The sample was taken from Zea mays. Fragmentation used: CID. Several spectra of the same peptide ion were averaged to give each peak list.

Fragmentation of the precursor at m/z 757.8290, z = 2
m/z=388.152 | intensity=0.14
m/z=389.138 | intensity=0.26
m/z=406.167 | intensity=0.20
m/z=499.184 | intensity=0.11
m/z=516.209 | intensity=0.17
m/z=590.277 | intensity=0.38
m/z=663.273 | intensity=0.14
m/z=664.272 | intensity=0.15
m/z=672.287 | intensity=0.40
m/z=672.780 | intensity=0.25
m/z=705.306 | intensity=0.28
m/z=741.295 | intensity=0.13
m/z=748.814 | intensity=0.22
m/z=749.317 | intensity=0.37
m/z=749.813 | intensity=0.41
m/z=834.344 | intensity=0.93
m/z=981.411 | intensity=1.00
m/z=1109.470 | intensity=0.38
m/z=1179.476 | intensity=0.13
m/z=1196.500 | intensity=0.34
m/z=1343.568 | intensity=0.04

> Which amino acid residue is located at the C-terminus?
K (lysine).

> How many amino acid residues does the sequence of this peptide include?
It has 14 residues.

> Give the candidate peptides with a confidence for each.
GNFSQFEDNSGNAK
ID confidence: secure, 99%
Close rivals: none

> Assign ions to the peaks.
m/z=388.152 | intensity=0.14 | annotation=b4-H2O
m/z=389.138 | intensity=0.26 | annotation=b4-NH3
m/z=406.167 | intensity=0.20 | annotation=b4
m/z=499.184 | intensity=0.11 | annotation=?
m/z=516.209 | intensity=0.17 | annotation=b5-H2O
m/z=590.277 | intensity=0.38 | annotation=y6
m/z=663.273 | intensity=0.14 | annotation=b6-H2O
m/z=664.272 | intensity=0.15 | annotation=?
m/z=672.287 | intensity=0.40 | annotation=y12^2
m/z=672.780 | intensity=0.25 | annotation=y12^2 iso1
m/z=705.306 | intensity=0.28 | annotation=y7
m/z=741.295 | intensity=0.13 | annotation=?
m/z=748.814 | intensity=0.22 | annotation=parent-H2O^2
m/z=749.317 | intensity=0.37 | annotation=parent-H2O^2 iso1
m/z=749.813 | intensity=0.41 | annotation=parent-H2O^2 iso2
m/z=834.344 | intensity=0.93 | annotation=y8
m/z=981.411 | intensity=1.00 | annotation=y9
m/z=1109.470 | intensity=0.38 | annotation=y10
m/z=1179.476 | intensity=0.13 | annotation=y11-NH3
m/z=1196.500 | intensity=0.34 | annotation=y11
m/z=1343.568 | intensity=0.04 | annotation=y12

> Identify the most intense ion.
The ion observed at m/z 981.411 is y9. It represents the last 9 residues (FEDNSGNAK), charge 1+.

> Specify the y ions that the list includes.
y6, y7, y8, y9, y10, y11 and y12.